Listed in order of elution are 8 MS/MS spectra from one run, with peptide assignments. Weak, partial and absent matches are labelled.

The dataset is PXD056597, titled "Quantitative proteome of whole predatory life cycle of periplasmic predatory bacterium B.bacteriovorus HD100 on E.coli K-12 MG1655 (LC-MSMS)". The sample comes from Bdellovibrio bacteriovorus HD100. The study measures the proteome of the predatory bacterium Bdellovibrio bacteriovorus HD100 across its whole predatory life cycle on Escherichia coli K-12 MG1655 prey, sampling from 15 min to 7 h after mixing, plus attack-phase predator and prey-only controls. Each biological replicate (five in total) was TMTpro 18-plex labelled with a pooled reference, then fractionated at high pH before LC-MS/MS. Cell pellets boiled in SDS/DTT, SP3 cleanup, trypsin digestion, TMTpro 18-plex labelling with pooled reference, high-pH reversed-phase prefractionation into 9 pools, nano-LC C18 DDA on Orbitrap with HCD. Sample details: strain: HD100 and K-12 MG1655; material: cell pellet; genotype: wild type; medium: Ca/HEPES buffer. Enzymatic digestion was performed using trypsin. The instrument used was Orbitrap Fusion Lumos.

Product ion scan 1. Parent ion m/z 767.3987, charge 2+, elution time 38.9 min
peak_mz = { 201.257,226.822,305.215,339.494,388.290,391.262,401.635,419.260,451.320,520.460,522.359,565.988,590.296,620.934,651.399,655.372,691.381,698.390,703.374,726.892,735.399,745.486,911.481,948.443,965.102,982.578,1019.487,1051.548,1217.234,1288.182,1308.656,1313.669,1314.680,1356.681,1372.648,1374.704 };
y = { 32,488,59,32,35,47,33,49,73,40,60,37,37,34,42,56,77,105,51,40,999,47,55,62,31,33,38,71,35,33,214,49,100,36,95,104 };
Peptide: (tmtpro)-NGM(ox)MEEAK(tmtpro) - moderate, 80%; (tmtpro)-NGMM(ox)EEAK(tmtpro) - very low, 5%
Same sequence; the site is what is uncertain.
Species: Bdellovibrio bacteriovorus
Observed mass: 1532.783 Da
Peaks accounted for for the leading candidate:
305.215 → intact tag
391.262 → a1
419.260 → b1
451.320 → y1
522.359 → y2
651.399 → y3
735.399 → precursor-CH4SO(2+)
911.481 → y5
948.443 → b6-CH4SO
1051.548 → y7-CH4SO

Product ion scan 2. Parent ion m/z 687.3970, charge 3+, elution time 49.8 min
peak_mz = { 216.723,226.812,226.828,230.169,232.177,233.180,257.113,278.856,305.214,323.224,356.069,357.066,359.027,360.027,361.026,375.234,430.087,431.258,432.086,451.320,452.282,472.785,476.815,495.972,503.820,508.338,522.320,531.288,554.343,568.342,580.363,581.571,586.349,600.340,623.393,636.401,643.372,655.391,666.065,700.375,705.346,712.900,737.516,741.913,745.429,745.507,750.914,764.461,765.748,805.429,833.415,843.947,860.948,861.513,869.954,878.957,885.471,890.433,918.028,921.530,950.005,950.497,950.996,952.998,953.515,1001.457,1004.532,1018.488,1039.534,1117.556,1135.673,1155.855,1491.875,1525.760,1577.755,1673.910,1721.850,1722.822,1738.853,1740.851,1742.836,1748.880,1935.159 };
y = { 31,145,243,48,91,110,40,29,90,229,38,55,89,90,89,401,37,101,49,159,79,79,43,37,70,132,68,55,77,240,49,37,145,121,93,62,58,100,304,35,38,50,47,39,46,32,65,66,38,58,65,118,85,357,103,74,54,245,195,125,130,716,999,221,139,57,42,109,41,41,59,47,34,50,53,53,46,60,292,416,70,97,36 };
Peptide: (tmtpro)-K(tmtpro)M(ox)WEPGAQGK(tmtpro) - high, 90%
Theoretical neutral mass: 2059.1706 Da
Matched intensity: 16%
Species: Bdellovibrio bacteriovorus
Observed mass: 2059.169 Da
Peaks accounted for:
305.214 → intact tag
431.258 → y6(2+)
451.320 → y1
508.338 → y2
600.340 → b4(2+)
636.401 → y3
666.065 → precursor-CH4SO(3+)
712.900 → b7(2+)
737.516 → b1
764.461 → y5
805.429 → b9(2+)
861.513 → y6
1135.673 → b4-CH4SO

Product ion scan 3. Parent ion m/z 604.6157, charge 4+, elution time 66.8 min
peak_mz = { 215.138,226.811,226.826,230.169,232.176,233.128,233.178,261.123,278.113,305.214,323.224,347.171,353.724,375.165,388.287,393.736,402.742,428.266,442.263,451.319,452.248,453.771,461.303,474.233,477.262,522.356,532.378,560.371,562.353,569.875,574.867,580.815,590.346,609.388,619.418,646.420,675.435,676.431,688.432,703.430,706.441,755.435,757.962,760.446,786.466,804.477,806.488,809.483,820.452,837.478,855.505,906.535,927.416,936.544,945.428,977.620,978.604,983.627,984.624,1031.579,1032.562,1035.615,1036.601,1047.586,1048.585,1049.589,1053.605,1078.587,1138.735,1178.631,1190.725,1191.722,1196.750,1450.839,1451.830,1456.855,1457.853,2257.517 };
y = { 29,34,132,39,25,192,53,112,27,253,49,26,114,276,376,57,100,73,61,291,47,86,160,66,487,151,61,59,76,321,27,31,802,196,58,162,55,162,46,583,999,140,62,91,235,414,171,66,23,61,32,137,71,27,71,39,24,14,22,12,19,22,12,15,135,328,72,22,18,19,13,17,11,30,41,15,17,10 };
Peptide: (tmtpro)-GDILTPYNVK(tmtpro)PSAK(tmtpro) - very high, 99%
Theoretical neutral mass: 2414.4355 Da
Matched intensity: 70%
Species: Bdellovibrio bacteriovorus
Observed mass: 2414.434 Da
Peaks accounted for:
215.138 → int LT
233.128 → int PY-CO
261.123 → int PY
278.113 → int YN
305.214 → intact tag
353.724 → y4(2+)
375.165 → int PYN
451.319 → y1
474.233 → int PYNV
477.262 → b2
522.356 → y2
532.378 → int VK(tmtpro)
562.353 → a3
569.875 → y5(2+)
590.346 → b3
609.388 → y3
646.420 → int NVK(tmtpro)
675.435 → a4
676.431 → y7(2+)
688.432 → y4-H2O
703.430 → b4
706.441 → y4
757.962 → y8(2+)
786.466 → b5-H2O
804.477 → b5
806.488 → y9(2+)
809.483 → int YNVK(tmtpro)
855.505 → b10(2+)
906.535 → int PYNVK(tmtpro)
1138.735 → y5
1178.631 → b8

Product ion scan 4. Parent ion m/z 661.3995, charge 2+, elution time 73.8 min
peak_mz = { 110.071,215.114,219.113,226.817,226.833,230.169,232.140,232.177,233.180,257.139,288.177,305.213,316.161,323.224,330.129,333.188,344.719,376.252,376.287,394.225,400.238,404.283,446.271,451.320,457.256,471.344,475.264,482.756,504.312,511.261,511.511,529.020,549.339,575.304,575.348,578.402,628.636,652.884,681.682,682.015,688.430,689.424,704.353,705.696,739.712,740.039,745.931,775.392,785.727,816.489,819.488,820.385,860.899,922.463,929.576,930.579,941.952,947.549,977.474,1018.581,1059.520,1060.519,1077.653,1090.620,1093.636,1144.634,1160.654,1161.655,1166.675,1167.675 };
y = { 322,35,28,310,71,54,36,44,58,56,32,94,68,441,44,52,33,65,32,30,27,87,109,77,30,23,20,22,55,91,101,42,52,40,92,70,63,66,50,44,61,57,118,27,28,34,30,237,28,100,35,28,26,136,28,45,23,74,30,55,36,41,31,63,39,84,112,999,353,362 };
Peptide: (tmtpro)-AQALQLFAR - high, 90%
Theoretical neutral mass: 1320.7839 Da
Matched intensity: 9%
Species: Bdellovibrio bacteriovorus
Observed mass: 1320.784 Da
Peaks accounted for:
305.213 → intact tag
376.252 → b1
504.312 → b2
575.348 → b3
652.884 → precursor-NH3(2+)
688.430 → b4
816.489 → b5
929.576 → b6

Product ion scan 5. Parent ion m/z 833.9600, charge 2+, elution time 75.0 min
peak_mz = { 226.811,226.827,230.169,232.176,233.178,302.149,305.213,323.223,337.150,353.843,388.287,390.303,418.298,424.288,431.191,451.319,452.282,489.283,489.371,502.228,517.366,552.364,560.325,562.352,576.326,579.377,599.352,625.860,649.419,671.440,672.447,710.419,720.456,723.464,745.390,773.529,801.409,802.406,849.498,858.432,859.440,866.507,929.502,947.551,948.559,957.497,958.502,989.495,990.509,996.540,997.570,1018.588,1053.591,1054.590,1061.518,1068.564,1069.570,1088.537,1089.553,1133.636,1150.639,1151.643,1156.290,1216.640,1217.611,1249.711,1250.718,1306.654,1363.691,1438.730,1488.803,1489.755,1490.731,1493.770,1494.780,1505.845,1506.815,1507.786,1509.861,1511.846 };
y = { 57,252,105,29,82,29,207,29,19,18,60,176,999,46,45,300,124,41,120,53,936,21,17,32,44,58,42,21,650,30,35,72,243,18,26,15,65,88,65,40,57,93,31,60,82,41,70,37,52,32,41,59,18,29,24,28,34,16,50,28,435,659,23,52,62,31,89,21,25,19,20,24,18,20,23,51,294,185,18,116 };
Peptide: (tmtpro)-FFSDGVMQK(tmtpro) - high, 90%
Theoretical neutral mass: 1665.9046 Da
Matched intensity: 15%
Species: Bdellovibrio bacteriovorus
Observed mass: 1665.905 Da
Peaks accounted for:
305.213 → intact tag
424.288 → a1
451.319 → y1
452.282 → b1
562.352 → y2-NH3
579.377 → y2
599.352 → b2
710.419 → y3
801.409 → b4
858.432 → b5
866.507 → y5
929.502 → a6
957.497 → b6
1068.564 → y7
1069.570 → y7 iso1
1088.537 → b7
Likely interfering peptide: (tmtpro)-LVPGFEAPTK(tmtpro), charge 2, m/z 834.00; its peaks: b2 517.366, y2 552.364, y3 649.419, b4 671.440, y4 720.456, y5 849.498, b6 947.551, b7 1018.588, y7 1053.591, y8 1150.639, y9 1249.711

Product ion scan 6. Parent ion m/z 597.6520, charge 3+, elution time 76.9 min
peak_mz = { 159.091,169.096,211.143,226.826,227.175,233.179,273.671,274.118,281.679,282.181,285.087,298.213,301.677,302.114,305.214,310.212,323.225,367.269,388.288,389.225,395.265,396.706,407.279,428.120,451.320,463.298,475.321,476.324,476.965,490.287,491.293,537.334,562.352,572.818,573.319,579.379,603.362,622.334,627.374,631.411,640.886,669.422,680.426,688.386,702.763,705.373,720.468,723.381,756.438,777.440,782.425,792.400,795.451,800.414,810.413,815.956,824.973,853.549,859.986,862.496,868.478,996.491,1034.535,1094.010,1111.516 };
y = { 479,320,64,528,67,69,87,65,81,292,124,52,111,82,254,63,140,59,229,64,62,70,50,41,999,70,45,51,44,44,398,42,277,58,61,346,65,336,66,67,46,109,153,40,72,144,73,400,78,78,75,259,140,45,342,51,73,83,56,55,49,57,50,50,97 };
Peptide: (tmtpro)-WMTSWDTQK(tmtpro) - very high, 99%
Theoretical neutral mass: 1789.9318 Da
Matched intensity: 56%
Species: Bdellovibrio bacteriovorus
Observed mass: 1789.934 Da
Peaks accounted for:
159.091 → imm(W)
274.118 → int SW
281.679 → y2-NH3(2+)
302.114 → int WD
305.214 → intact tag
389.225 → y4-H2O(2+)
451.320 → y1
463.298 → a1
491.293 → b1
562.352 → y2-NH3
579.379 → y2
622.334 → b2
680.426 → y3
705.373 → b3-H2O
723.381 → b3
777.440 → y4-H2O
792.400 → b4-H2O
795.451 → y4
810.413 → b4
996.491 → b5
1111.516 → b6

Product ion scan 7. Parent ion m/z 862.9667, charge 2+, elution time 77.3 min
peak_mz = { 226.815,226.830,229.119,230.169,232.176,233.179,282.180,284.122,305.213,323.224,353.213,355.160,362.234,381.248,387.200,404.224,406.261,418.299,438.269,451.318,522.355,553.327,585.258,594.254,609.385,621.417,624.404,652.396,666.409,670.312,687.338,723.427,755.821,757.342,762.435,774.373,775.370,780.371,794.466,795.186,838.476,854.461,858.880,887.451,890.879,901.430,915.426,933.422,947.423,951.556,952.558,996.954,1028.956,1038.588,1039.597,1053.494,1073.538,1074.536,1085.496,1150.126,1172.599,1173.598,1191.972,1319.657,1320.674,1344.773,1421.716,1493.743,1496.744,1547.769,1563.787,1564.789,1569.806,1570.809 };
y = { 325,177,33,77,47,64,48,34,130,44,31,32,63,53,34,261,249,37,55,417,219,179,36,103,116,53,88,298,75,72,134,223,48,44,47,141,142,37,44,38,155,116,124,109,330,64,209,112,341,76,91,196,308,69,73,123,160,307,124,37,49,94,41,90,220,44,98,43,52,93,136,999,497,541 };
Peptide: (tmtpro)-TFVWISPGEAGTR - very high, 99%
Theoretical neutral mass: 1723.9218 Da
Matched intensity: 27%
Species: Bdellovibrio bacteriovorus
Observed mass: 1723.919 Da
Peaks accounted for:
284.122 → int PGE
305.213 → intact tag
355.160 → int PGEA
387.200 → y4-NH3
404.224 → y4
406.261 → b1
553.327 → b2
624.404 → a3
652.396 → b3
670.312 → y7-NH3
687.338 → y7
757.342 → y8-NH3
774.373 → y8
775.370 → y8 iso1
838.476 → b4
854.461 → precursor-NH3(2+)
887.451 → y9
951.556 → b5
952.558 → b5 iso1
1038.588 → b6
1039.597 → b6 iso1
1073.538 → y10
1172.599 → y11
1319.657 → y12

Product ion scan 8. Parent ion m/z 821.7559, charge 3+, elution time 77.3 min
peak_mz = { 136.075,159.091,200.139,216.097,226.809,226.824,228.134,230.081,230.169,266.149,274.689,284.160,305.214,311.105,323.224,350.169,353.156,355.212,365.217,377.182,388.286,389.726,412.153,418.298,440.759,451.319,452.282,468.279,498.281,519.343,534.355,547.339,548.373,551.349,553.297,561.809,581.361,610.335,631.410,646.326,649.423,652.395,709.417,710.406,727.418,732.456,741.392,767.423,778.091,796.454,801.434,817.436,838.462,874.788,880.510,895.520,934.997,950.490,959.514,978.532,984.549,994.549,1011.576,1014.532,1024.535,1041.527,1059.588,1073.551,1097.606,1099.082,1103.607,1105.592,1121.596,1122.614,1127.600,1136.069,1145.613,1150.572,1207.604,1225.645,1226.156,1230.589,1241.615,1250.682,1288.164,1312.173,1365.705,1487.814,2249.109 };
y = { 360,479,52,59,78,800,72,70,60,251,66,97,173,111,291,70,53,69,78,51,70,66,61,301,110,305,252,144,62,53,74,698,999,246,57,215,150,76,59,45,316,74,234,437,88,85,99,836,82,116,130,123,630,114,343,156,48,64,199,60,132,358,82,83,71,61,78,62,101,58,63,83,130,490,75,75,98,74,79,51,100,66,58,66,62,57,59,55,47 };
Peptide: (tmtpro)-YIQFQIGNYM(ox)ATDM(ox)K(tmtpro) - high, 90%
Theoretical neutral mass: 2462.2471 Da
Matched intensity: 11%
Species: Bdellovibrio bacteriovorus
Observed mass: 2462.246 Da
Peaks accounted for:
136.075 → imm(Y)
305.214 → intact tag
451.319 → y1
468.279 → b1
534.355 → y2-CH4SO
581.361 → b2
709.417 → b3
984.549 → b5
1250.682 → b8-H2O
Likely interfering peptide: (tmtpro)-FVTDLNQPVSVYM(ox)TPK(tmtpro), charge 3, m/z 821.79; its peaks: y2 548.373, b2 551.349, y3 649.423, b3 652.395, b4 767.423, y4 796.454, b5 880.510, y5 959.514, b6 994.549, b7 1122.614, y7 1145.613